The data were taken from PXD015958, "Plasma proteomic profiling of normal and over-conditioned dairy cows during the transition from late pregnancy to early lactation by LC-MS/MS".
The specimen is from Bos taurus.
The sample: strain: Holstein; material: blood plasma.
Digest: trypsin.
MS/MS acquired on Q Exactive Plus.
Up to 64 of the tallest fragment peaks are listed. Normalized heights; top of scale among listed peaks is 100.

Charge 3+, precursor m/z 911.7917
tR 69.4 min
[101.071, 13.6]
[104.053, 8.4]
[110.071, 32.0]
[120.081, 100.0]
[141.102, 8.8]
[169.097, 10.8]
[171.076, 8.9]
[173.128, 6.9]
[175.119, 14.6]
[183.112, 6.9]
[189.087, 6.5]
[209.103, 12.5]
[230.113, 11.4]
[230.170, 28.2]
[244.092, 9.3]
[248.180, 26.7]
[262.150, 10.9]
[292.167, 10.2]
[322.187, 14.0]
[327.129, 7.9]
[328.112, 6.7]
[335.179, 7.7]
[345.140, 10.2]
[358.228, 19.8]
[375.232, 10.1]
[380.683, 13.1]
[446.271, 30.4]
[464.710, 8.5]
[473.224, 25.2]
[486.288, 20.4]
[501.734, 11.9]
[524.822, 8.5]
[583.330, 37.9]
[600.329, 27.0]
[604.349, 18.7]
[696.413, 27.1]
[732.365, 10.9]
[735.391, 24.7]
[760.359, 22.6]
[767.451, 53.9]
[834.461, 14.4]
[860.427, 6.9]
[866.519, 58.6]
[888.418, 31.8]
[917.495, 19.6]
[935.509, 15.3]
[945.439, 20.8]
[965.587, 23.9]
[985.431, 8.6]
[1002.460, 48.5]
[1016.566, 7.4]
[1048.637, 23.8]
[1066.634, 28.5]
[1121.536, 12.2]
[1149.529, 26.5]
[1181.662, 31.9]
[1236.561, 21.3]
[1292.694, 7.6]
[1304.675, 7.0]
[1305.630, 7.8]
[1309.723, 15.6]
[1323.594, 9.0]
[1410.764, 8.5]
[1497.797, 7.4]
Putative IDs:
#1 [TMT6plex]-QQNC[Carbamidomethyl]QGGFSSTQDTVVALHALSR, probability 99%
Modifications: a TMT 6/10/11-plex tag on the N-terminus and carbamidomethylation on C4
Chemical formula: C111[13C]4H186N35[15N]O39S
Theoretical neutral mass: 2732.3503 Da
Error: +1.1 ppm
Explained intensity: 76%
Bonds covered: 22 of 22
Protein match: Alpha-2-macroglobulin (A2M, Q7SIH1)
Protein's organism: Bos taurus
Order not fixed by the main ion series: none
Ion assignments:
[101.071, 13.6] [immonium Q]
[104.053, 8.4] [none]
[110.071, 32.0] [immonium H]
[120.081, 100.0] [immonium F]
[141.102, 8.8] [none]
[169.097, 10.8] [none]
[171.076, 8.9] [ST-H2O internal]
[173.128, 6.9] [none]
[175.119, 14.6] [y1+]
[183.112, 6.9] [none]
[189.087, 6.5] [ST internal]
[209.103, 12.5] [HA internal]
[230.113, 11.4] [TQ internal]
[230.170, 28.2] [intact tag]
[244.092, 9.3] [QD internal]
[248.180, 26.7] [none]
[262.150, 10.9] [y2+]
[292.167, 10.2] [y5++]
[322.187, 14.0] [ALH internal]
[327.129, 7.9] [TQD-H2O internal]
[328.112, 6.7] [none]
[335.179, 7.7] [none]
[345.140, 10.2] [TQD internal]
[358.228, 19.8] [b1+]
[375.232, 10.1] [y3+]
[380.683, 13.1] [none]
[446.271, 30.4] [y4+]
[464.710, 8.5] [none]
[473.224, 25.2] [none]
[486.288, 20.4] [b2+]
[501.734, 11.9] [none]
[524.822, 8.5] [none]
[583.330, 37.9] [y5+]
[600.329, 27.0] [b3+]
[604.349, 18.7] [none]
[696.413, 27.1] [y6+]
[732.365, 10.9] [a4+]
[735.391, 24.7] [none]
[760.359, 22.6] [b4+]
[767.451, 53.9] [y7+]
[834.461, 14.4] [none]
[860.427, 6.9] [a5+]
[866.519, 58.6] [y8+]
[888.418, 31.8] [b5+]
[917.495, 19.6] [none]
[935.509, 15.3] [none]
[945.439, 20.8] [b6+]
[965.587, 23.9] [y9+]
[985.431, 8.6] [b7-NH3+]
[1002.460, 48.5] [b7+]
[1016.566, 7.4] [none]
[1048.637, 23.8] [none]
[1066.634, 28.5] [y10+]
[1121.536, 12.2] [a8+]
[1149.529, 26.5] [b8+]
[1181.662, 31.9] [y11+]
[1236.561, 21.3] [b9+]
[1292.694, 7.6] [y12-NH3+]
[1304.675, 7.0] [none]
[1305.630, 7.8] [none]
[1309.723, 15.6] [y12+]
[1323.594, 9.0] [b10+]
[1410.764, 8.5] [y13+]
[1497.797, 7.4] [y14+]